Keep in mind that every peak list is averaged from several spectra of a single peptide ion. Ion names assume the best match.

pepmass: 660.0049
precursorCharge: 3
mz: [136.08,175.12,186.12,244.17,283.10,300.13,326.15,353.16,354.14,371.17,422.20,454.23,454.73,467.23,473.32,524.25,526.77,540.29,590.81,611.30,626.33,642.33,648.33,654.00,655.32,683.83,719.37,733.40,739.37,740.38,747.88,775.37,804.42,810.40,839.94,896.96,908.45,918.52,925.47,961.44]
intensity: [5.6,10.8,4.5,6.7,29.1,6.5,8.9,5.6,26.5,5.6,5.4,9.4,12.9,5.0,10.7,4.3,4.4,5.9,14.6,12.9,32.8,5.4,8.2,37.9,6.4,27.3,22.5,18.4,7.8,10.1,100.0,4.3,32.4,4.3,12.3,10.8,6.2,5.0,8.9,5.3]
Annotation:
540.29 y11²⁺
590.81 y12²⁺
626.33 y13²⁺
719.37 y14²⁺
747.88 y15²⁺
804.42 y16²⁺
839.94 y17²⁺
896.96 y18²⁺
925.47 y19²⁺
300.13 b3
371.17 b4
739.37 y15-NH3²⁺
283.10 b3-NH3
353.16 b4-H2O
354.14 b4-NH3
467.23 b5-NH3
524.25 b6-NH3
654.00 precursor-H2O³⁺
Ranked matches:
#1 QGNALGWATAGGSGFRGSRK (90%)
Bonds covered: 9 of 19 | Residues whose order the peaks leave open: A10-K20

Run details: Sample origin: Escherichia coli. Fragmentation: HCD.